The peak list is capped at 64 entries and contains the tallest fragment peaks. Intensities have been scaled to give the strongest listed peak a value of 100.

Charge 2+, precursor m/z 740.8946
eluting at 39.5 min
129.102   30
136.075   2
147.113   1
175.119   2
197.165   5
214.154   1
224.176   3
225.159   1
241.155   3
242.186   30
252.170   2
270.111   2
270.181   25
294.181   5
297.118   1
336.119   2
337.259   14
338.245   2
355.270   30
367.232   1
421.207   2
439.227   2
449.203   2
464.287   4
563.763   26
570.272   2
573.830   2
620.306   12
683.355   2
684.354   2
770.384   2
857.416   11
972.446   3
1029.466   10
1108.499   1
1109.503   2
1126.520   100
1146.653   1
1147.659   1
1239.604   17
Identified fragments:
- 175.12: y1
- 439.23: y3
- 570.27: y4
- 683.36: y5
- 770.38: y6
- 857.42: y7
- 972.45: y8
- 1029.47: y9
- 1126.52: y10
- 563.76: y10 2+
- 1239.60: y11
- 620.31: y11 2+
- 684.35: y12 2+
- 242.19: b2
- 355.27: b3
- 1108.50: y10-H2O
- 1109.50: y10-NH3
- 224.18: b2-H2O
- 225.16: b2-NH3
- 337.26: b3-H2O
- 338.25: b3-NH3
- 270.11: int PGD
- 136.08: Imm-Y
Peptide matches: {"LKLPGDSSLMTYR": "high, 99%"}
Chemical formula: C65H109N17O20S
Precursor error: -0.6 ppm
Backbone bonds with an ion: 11 of 12
Order not shown by the fragments: T11-Y12

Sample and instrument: The sample under study is from Homo sapiens. The protease here was trypsin. Fragmentation = HCD.